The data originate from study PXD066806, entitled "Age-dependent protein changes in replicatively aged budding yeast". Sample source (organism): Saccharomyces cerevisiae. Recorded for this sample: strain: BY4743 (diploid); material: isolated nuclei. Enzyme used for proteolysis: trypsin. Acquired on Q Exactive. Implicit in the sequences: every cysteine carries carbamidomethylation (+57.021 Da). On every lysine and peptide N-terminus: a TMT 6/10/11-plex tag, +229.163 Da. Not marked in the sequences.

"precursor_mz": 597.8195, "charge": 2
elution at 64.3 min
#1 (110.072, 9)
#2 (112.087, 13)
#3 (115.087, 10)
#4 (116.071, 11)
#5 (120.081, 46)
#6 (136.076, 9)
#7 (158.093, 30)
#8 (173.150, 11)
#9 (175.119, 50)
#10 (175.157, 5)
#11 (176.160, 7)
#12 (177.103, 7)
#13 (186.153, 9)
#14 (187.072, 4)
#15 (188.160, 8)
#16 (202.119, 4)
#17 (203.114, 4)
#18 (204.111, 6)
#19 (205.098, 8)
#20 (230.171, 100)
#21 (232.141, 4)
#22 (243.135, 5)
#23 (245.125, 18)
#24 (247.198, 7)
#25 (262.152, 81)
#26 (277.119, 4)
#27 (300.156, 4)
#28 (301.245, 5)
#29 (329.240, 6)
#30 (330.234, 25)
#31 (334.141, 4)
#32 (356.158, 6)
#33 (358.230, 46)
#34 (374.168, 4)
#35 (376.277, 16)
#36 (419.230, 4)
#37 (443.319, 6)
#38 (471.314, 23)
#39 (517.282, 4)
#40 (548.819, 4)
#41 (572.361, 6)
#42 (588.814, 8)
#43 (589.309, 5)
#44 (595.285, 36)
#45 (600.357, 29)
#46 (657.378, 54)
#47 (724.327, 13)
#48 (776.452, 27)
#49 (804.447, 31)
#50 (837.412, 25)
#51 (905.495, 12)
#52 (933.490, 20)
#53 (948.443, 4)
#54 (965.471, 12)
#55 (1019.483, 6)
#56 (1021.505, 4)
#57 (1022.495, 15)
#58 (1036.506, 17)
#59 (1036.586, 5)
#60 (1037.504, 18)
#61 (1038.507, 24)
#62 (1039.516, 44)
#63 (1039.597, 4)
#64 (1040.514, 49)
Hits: {"QLEGFESR": 0.99}
Mods: only the fixed ones
Formula: C49[13C]4H84N13[15N]O17
Calculated monoisotopic mass: 1193.6243 Da
Mass error: +0.1 ppm
Bond coverage: 7 of 7
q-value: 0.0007
Source protein: DNA-directed RNA polymerase II subunit RPB2 (RPB2, P08518)
Species: Saccharomyces cerevisiae
Interpreted peaks: 175.12 y1 | 262.15 y2 | 595.29 y5 | 724.33 y6 | 837.41 y7 | 358.23 b1 | 471.31 b2 | 600.36 b3 | 657.38 b4 | 804.45 b5 | 933.49 b6 | 158.09 y1-NH3 | 245.13 y2-NH3 | 374.17 y3-NH3 | 330.23 a1 | 443.32 a2 | 572.36 a3 | 776.45 a5 | 905.50 a6 | 588.81 prec-H2O++ | 589.31 prec-NH3++ | 177.10 internal-GF-CO | 187.07 internal-EG | 205.10 internal-GF | 243.14 internal-LE | 277.12 internal-FE | 300.16 internal-LEG | 334.14 internal-EGF | 112.09 immonium R-NH3 | 120.08 immonium F | 230.17 cleaved tag